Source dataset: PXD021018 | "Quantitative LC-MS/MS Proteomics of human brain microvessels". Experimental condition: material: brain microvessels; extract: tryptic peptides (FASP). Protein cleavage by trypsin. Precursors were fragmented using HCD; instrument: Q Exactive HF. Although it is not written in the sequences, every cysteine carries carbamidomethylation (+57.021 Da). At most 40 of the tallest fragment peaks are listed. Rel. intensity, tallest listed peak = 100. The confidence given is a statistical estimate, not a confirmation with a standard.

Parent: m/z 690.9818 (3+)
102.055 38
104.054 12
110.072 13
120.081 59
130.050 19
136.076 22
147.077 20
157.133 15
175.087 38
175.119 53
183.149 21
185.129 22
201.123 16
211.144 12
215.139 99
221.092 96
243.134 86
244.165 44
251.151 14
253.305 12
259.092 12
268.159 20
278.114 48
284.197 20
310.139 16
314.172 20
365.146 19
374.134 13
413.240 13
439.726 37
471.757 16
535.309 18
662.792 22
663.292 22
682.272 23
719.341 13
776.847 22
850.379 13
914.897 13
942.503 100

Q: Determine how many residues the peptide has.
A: The peptide has 17 residues.

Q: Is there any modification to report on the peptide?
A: No, none to report.

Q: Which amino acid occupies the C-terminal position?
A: Arginine (R).

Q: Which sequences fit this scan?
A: LEEFDISEDDIDDGFRR
ID confidence: 99%

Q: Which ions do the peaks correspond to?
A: {"imm(E)": 102.055, "imm(F)": 120.081, "y1": 175.119, "a2": 215.139, "b2": 243.134, "y4 2+": 268.159, "y7 2+": 439.726, "y4": 535.309, "y11 2+": 662.792, "y11 2+ 13C": 663.292, "y12 2+": 719.341, "y13 2+": 776.847, "y14 2+": 850.379, "y15 2+": 914.897}

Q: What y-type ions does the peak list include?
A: y1, y4, y7, y11, y12, y13, y14 and y15.